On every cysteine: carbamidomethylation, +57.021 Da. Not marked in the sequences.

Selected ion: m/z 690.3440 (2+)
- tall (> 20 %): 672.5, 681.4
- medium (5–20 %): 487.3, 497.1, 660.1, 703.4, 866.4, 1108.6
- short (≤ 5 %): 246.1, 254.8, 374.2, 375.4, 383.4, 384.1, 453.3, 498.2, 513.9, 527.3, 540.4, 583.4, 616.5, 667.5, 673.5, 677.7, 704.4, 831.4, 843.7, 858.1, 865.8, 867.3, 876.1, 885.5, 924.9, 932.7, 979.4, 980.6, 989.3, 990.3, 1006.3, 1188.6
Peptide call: QE(+14.02)ELYSELQAR 85%; or something else 15%
PTMs: methylation on E2; Share of listed intensity explained: 71%; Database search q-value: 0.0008; Protein: Plectin (PLEC, Q15149); Residues: 3358-3368; Neutral mass: 1378.673 Da; Order not fixed by the main ion series: Q1-E2, A10-R11
Peaks accounted for:
  246.1 y2 +AR
  374.2 y3 +Q
  487.3 y4 +L
  616.5 y5 +E
  703.4 y6 +S
  866.4 y7 +Y
  979.4 y8 +L
  1108.6 y9 +E
  384.1 b3-NH3
  497.1 b4-NH3
  989.3 b8-NH3
  681.4 precursor-H2O++
  375.4 y3 M+1
  498.2 b4-NH3 M+1
  704.4 y6 M+1
  867.3 y7 M+1
  980.6 y8 M+1

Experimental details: The sample material stems from Homo sapiens. Sample conditions: strain: MCF-7; material: cells; extract: immunoprecipitate, in-gel trypsin digest. Cleaved with trypsin. MS2 resolution: low (0.5 m/z tolerance).